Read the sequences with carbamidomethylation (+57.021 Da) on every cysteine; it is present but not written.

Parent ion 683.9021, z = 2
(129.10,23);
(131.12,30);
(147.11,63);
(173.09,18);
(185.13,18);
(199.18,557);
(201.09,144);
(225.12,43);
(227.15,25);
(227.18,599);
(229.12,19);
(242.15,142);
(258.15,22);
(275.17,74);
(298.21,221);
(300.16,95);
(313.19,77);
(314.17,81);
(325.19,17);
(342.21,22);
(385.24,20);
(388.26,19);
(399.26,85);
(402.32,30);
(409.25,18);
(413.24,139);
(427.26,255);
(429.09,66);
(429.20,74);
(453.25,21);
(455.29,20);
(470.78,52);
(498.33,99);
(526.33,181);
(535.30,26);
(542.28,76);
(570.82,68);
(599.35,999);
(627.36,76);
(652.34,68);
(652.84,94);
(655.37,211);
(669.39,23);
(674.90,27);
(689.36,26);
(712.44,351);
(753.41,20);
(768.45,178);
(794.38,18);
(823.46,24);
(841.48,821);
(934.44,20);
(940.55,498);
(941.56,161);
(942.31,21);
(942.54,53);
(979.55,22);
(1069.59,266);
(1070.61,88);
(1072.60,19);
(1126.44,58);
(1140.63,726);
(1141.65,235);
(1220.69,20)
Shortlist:
  LLAEVEIPNIQK | 99%
PTMs: none
Calculated mass: 1365.7868 Da
Bonds covered: 10 of 11
Protein match: Rho GTPase-activating protein 44 (ARHGAP44, Q17R89)
Residues: 126-137
Species: Homo sapiens
Measured neutral mass: 1365.790 Da
Ion assignments:
(129.10,23) <y1-H2O>;
(131.12,30) <?>;
(147.11,63) <y1>;
(173.09,18) <int. AE-CO>;
(185.13,18) <int. LA>;
(199.18,557) <a2>;
(201.09,144) <int. AE>;
(225.12,43) <?>;
(227.15,25) <?>;
(227.18,599) <b2>;
(229.12,19) <int. EV>;
(242.15,142) <int. IQ>;
(258.15,22) <y2-NH3>;
(275.17,74) <y2>;
(298.21,221) <b3>;
(300.16,95) <int. AEV>;
(313.19,77) <?>;
(314.17,81) <int. LAE>;
(325.19,17) <int. IPN>;
(342.21,22) <?>;
(385.24,20) <?>;
(388.26,19) <y3>;
(399.26,85) <a4>;
(402.32,30) <?>;
(409.25,18) <b4-H2O>;
(413.24,139) <int. LAEV>;
(427.26,255) <b4>;
(429.09,66) <?>;
(429.20,74) <int. AEVE>;
(453.25,21) <int. PNIQ>;
(455.29,20) <?>;
(470.78,52) <y8 2+>;
(498.33,99) <a5>;
(526.33,181) <b5>;
(535.30,26) <y9 2+>;
(542.28,76) <?>;
(570.82,68) <y10 2+>;
(599.35,999) <y5>;
(627.36,76) <y11 2+>;
(652.34,68) <?>;
(652.84,94) <?>;
(655.37,211) <b6>;
(669.39,23) <?>;
(674.90,27) <p-H2O 2+>;
(689.36,26) <?>;
(712.44,351) <y6>;
(753.41,20) <?>;
(768.45,178) <b7>;
(794.38,18) <?>;
(823.46,24) <y7-H2O>;
(841.48,821) <y7>;
(934.44,20) <?>;
(940.55,498) <y8>;
(941.56,161) <?>;
(942.31,21) <?>;
(942.54,53) <?>;
(979.55,22) <b9>;
(1069.59,266) <y9>;
(1070.61,88) <?>;
(1072.60,19) <?>;
(1126.44,58) <?>;
(1140.63,726) <y10>;
(1141.65,235) <?>;
(1220.69,20) <b11>

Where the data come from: The sample under study is from Homo sapiens. Fragmentation mode: HCD.